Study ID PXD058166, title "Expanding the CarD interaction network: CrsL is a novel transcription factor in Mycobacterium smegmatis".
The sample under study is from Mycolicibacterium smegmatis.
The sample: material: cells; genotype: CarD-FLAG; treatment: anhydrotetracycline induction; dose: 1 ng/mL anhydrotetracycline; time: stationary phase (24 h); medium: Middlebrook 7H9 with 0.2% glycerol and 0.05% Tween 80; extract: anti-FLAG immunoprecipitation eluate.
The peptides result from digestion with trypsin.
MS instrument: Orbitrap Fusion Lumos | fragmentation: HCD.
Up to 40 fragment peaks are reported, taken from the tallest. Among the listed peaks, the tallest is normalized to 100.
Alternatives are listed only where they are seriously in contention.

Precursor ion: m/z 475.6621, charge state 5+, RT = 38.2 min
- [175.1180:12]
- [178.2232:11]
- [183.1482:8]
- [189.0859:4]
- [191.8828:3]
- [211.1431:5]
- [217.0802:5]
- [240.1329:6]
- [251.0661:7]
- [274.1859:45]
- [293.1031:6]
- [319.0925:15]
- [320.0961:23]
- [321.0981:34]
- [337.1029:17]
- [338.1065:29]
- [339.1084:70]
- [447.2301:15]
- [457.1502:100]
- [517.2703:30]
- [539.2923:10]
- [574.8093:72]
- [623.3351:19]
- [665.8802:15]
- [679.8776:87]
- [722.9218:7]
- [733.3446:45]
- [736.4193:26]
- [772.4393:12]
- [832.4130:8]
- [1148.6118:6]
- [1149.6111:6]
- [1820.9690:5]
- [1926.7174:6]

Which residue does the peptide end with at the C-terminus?
Arginine, symbol R.

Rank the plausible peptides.
ADKGDRLHLAAPILAVSEQDVR, 99%

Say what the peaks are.
y1 = 175.1180, y2 = 274.1859, y4 = 517.2703, y6 = 733.3446, y7 = 832.4130, b8^2 = 447.2301, b10^2 = 539.2923, b11 = 1148.6118, b11^2 = 574.8093, b12^2 = 623.3351, b13^2 = 679.8776, b14^2 = 736.4193, int(PI-CO) = 183.1482, int(SE-CO) = 189.0859, int(PI) = 211.1431, int(SE) = 217.0802, int(AAP) = 240.1329, b11+i = 1149.6111

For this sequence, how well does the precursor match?
Against the calculated m/z of 475.6626, the error is -1.0 ppm.

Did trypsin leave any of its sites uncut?
It contains 2, located after K3 and R6.

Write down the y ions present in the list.
y1, y2, y4, y6 and y7.